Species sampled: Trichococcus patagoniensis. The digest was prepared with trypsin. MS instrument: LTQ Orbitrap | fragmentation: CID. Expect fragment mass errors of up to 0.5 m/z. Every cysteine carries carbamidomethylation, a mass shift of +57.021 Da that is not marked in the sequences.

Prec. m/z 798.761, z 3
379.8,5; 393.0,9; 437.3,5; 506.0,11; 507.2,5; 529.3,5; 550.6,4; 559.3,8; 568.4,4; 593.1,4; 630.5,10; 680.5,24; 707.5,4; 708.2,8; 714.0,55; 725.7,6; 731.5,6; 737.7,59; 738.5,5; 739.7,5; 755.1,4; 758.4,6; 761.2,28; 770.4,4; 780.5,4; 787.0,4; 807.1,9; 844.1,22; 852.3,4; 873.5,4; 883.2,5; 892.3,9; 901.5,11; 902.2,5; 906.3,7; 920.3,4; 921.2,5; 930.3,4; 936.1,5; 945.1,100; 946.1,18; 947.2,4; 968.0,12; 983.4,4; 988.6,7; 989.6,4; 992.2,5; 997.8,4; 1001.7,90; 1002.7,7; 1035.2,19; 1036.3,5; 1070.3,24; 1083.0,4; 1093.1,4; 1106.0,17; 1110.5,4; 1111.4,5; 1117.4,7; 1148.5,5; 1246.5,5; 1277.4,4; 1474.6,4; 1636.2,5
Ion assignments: y4 529.3; y6 758.4; y9 1117.4; y9²⁺ 559.3; y10 1246.5; y11²⁺ 680.5; y12 1474.6; y12²⁺ 737.7; y14²⁺ 844.1; y15²⁺ 901.5; y16²⁺ 945.1; y17²⁺ 1001.7; y18²⁺ 1070.3; y18³⁺ 714.0; y19²⁺ 1106.0; b4 393.0; b5 506.0; b6 593.1; b7 708.2; b8 807.1; b9 920.3; b10 1035.2; b11 1148.5; b12 1277.4; b20²⁺ 1110.5; b9-H2O 902.2; b14²⁺ or y20³⁺ 761.2; a9 or y15-H2O²⁺ 892.3; b10 isotope 1036.3
Best candidate: IAAHLSDVLDLEEDDKTQLLR
Estimated confidence: firm
Next best: none
Modified residues: none; Chemical formula: C103H172N28O37; Calculated mass: 2393.2438 Da; Matched intensity: 75%; Backbone bonds with an ion: 14 of 20; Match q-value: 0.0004; Source protein: Glycine--tRNA ligase beta subunit (glyS, A0A2T5IKB5); Protein positions: 367-387; Observed mass: 2393.261 Da; Order taken from the database: I1-A2, E13-D15, K16-T17, Q18-L20